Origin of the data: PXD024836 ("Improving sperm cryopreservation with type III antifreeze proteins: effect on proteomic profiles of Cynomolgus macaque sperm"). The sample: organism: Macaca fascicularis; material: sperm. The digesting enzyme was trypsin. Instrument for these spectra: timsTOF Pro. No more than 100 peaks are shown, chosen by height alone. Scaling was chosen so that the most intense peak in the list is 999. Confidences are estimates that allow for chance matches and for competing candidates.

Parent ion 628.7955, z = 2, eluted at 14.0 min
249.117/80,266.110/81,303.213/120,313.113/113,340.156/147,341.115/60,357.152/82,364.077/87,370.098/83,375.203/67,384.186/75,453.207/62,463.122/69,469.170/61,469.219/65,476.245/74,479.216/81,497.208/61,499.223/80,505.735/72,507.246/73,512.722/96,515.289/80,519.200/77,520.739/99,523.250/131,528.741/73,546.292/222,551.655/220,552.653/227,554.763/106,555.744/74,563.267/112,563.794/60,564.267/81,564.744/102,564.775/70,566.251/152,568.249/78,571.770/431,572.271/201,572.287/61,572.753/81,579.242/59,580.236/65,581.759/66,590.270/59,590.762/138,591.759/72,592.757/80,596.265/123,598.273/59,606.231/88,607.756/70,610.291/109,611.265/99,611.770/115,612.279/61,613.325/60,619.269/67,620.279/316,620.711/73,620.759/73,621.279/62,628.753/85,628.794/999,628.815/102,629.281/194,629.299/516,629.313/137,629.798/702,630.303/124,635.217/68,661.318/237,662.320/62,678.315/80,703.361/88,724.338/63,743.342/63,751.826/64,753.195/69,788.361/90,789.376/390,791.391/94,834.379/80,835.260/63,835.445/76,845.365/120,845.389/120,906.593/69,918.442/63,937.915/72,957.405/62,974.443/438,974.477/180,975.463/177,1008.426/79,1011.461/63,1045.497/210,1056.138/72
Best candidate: NPAGQQDQDRK
Probability correct: 99%
Modified residues: none
Molecular formula: C49H81N19O20
Monoisotopic mass: 1255.5905 Da
Bonds covered: 9 of 10
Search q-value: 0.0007
Precursor neutral mass: 1255.576 Da
Fragment annotation:
- y2 +RK, 303.213
- y4 +QD, 546.292
- y5 +D, 661.318
- y6 +Q, 789.376
- y8 +GQ, 974.443
- y9 +A, 1045.497
- y9²⁺, 523.250
- y10²⁺ +P, 571.770
- b4, 340.156
- b6 +QQ, 596.265
- b10²⁺, 555.744
- y8-NH3²⁺, 479.216
- y10-NH3²⁺, 563.267
- b3-NH3, 266.110
- b6-NH3, 579.242
- precursor-NH3²⁺, 620.279
- precursor²⁺, 628.794
- y10²⁺ 13C, 572.271
- precursor²⁺ 13C, 629.299
- precursor²⁺ 13C2, 629.798
- precursor²⁺ 13C3, 630.303
- y5 13C, 662.320